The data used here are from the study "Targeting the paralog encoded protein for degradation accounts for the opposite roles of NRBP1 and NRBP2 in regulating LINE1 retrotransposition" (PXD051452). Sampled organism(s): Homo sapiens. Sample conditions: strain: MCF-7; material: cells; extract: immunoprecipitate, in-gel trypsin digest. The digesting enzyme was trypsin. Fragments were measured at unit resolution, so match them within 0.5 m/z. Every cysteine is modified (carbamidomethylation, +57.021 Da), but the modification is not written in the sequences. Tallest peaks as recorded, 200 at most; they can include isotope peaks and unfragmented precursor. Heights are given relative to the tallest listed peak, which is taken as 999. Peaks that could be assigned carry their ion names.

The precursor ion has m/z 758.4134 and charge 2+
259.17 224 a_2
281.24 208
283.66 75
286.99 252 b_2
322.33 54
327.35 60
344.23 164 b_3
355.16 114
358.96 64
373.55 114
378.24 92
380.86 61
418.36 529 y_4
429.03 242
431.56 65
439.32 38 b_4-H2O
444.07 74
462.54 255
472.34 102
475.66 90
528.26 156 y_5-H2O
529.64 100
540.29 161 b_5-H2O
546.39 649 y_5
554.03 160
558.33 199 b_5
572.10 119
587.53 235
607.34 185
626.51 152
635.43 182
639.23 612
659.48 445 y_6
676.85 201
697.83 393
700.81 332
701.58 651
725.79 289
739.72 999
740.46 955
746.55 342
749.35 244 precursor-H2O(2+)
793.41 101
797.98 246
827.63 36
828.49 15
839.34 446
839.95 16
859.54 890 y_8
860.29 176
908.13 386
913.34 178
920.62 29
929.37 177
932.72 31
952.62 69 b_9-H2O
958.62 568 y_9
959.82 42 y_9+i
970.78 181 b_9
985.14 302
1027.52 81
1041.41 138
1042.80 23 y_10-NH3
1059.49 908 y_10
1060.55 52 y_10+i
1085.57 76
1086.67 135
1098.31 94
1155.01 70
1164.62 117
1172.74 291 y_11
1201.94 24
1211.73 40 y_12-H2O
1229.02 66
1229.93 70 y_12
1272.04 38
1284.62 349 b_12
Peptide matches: {"(ac)-MLGLTVSLIQDAGR": "likely"}
Neutral mass: 1514.812 Da